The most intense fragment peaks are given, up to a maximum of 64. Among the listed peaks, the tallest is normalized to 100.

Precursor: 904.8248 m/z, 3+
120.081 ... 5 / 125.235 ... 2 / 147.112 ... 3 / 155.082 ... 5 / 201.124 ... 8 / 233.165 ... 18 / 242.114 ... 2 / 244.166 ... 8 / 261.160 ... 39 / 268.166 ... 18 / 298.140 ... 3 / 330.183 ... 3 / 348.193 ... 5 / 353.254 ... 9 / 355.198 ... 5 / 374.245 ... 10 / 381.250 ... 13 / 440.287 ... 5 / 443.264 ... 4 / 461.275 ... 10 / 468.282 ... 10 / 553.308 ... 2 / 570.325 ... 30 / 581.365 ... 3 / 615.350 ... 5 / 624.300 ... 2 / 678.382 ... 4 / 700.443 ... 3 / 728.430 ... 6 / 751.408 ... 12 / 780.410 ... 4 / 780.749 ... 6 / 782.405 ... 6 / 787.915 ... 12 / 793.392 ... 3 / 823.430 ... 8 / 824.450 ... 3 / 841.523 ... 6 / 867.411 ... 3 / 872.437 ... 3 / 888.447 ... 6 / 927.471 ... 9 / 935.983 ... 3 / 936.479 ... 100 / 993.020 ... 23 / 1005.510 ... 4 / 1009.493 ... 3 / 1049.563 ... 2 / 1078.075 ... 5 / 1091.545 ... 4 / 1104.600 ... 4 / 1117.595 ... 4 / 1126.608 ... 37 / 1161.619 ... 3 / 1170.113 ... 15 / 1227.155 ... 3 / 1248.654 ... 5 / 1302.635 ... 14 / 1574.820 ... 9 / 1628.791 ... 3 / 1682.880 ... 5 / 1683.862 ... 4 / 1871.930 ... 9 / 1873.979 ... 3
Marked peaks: 120.081 is imm F | 147.112 is y1 | 155.082 is int PG | 201.124 is int IS | 233.165 is a2 | 242.114 is int SPG | 244.166 is y2 | 261.160 is b2 | 268.166 is int PGL | 298.140 is int PEA | 330.183 is int FIS-H2O | 348.193 is int FIS | 355.198 is int ISPG | 374.245 is b3 | 381.250 is int PGLL | 443.264 is b4-H2O | 461.275 is b4 | 570.325 is y6 | 615.350 is b6 | 624.300 is int PEAPTQ | 700.443 is a7 | 728.430 is b7 | 780.410 is y24^3 | 780.749 is y24^3+i | 782.405 is y8 | 787.915 is y16^2 | 823.430 is y17^2 | 841.523 is b8 | 927.471 is y19-H2O^2 | 936.479 is y19^2 | 993.020 is y20^2 | 1049.563 is y21^2 | 1078.075 is y22^2 | 1104.600 is y11 | 1117.595 is y23-H2O^2 | 1126.608 is y23^2 | 1161.619 is y12 | 1170.113 is y24^2 | 1248.654 is y13 | 1574.820 is y16 | 1871.930 is y19
Putative peptide: LFISPGLLPEAPTQSGPPKPDPAGTPK, 99%
Modifications: none | Calculated mass: 2711.4534 Da | Intensity explained: 81% | Taxon: Mus musculus | Order not fixed by the main ion series: L1-F2, P9-E10, P12-Q14, P17-K19, P20-D21, P22-T25

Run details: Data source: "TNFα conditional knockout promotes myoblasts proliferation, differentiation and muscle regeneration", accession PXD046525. The sample is from Mus musculus. Sample details: material: primary myoblasts; genotype: floxed control (Tnf flox); time: 2 days differentiation; extract: cytoplasmic protein fraction. Peptides were produced with trypsin as the protease. Fragmentation was carried out by HCD, with Orbitrap Exploris 480 as the instrument.